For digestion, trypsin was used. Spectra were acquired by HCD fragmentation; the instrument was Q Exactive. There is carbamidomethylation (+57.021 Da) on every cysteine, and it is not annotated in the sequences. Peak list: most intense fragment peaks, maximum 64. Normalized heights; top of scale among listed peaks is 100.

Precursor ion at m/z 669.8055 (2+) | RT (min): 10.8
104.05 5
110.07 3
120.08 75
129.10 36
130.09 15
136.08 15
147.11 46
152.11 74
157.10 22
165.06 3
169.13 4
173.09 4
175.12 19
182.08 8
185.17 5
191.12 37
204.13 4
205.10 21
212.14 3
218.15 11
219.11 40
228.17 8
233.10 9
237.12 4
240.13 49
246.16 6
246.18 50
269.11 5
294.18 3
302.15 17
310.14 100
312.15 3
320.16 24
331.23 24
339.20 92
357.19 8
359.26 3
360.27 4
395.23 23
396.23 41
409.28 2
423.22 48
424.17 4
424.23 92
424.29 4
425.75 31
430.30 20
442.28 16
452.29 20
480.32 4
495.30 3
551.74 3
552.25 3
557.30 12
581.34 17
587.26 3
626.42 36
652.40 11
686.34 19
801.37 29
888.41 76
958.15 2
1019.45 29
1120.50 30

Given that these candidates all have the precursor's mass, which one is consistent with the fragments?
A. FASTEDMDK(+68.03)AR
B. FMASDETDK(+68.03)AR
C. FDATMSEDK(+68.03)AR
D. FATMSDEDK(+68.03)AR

Option D: FATMSDEDK(+68.03)AR. Counting the matched b and y ions gives 6 for A, 4 for B, 5 for C and 11 for D.

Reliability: 0.99
Peaks accounted for: 104.05 imm M | 120.08 imm F | 175.12 y1+ | 191.12 a2+ | 219.11 b2+ | 246.16 y2+ | 302.15 b3-H2O+ | 320.16 b3+ | 442.28 y3+ | 551.74 y9-H2O++ | 552.25 y9-H2O++ isotope | 557.30 y4+ | 587.26 y10-H2O++ | 686.34 y5+ | 801.37 y6+ | 888.41 y7+ | 1019.45 y8+ | 1120.50 y9+